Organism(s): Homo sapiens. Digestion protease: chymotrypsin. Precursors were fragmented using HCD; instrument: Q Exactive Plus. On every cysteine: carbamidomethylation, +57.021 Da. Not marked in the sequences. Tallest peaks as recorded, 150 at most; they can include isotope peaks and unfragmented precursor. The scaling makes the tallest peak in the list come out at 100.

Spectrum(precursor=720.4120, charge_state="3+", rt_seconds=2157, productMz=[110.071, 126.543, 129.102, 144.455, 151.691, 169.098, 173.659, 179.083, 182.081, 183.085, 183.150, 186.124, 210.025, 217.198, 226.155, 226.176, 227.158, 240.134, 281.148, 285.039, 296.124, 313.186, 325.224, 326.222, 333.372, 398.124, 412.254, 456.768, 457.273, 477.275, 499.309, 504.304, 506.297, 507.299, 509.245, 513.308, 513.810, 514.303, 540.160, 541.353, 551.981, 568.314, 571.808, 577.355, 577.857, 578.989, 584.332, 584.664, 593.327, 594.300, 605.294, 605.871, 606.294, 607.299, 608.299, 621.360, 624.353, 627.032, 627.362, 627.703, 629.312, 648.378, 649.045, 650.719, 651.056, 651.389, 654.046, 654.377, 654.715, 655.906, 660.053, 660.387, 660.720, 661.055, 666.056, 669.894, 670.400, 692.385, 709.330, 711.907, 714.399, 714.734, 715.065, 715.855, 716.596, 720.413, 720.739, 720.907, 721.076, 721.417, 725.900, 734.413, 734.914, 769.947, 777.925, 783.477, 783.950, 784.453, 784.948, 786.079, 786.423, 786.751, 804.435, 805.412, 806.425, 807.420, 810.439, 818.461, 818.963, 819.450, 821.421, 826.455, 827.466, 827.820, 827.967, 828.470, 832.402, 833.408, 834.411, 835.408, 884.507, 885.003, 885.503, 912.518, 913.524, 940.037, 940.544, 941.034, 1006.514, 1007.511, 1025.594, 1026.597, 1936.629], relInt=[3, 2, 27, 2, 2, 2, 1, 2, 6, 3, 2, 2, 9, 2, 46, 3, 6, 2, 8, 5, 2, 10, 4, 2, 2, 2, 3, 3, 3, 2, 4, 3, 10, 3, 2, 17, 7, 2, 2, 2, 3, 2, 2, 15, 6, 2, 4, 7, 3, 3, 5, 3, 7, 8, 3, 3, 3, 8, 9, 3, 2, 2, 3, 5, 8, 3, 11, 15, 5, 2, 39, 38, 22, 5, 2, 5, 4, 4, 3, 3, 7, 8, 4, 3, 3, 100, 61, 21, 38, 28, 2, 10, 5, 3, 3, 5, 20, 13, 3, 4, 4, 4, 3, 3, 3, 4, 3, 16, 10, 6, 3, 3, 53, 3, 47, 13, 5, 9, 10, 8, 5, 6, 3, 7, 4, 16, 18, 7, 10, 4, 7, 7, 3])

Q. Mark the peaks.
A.
182.081 → y1
281.148 → y2
506.297 → y4
593.327 → y5
692.385 → y6
1006.514 → y9
624.353 → y11++
541.353 → b4
783.477 → b6
912.518 → b7
456.768 → b7++
1025.594 → b8
513.308 → b8++
577.355 → b9++
605.871 → b10++
669.894 → b11++
734.413 → b12++
783.950 → b13++
827.466 → b14++
940.037 → b16++
504.304 → b8-H2O++
725.900 → b12-NH3++
818.461 → b14-H2O++
714.399 → prec-H2O+++
720.413 → prec+++
313.186 → int. SPK
325.224 → int. PKV
412.254 → int. VSPK
457.273 → b7++ 13C
507.299 → y4 13C
513.810 → b8++ 13C
577.857 → b9++ 13C
670.400 → b11++ 13C
714.734 → prec-H2O+++ 13C
715.065 → prec-H2O+++ 13C2
734.914 → b12++ 13C
784.453 → b13++ 13C
818.963 → b14-H2O++ 13C
827.967 → b14++ 13C
828.470 → b14++ 13C2
913.524 → b7 13C
940.544 → b16++ 13C
1007.511 → y9 13C
1026.597 → b8 13C

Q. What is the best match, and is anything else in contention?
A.
1) RKKQIEELKGQEVSPKVY | 99%

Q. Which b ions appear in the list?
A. b4, b6, b7, b8, b9, b10, b11, b12, b13, b14 and b16.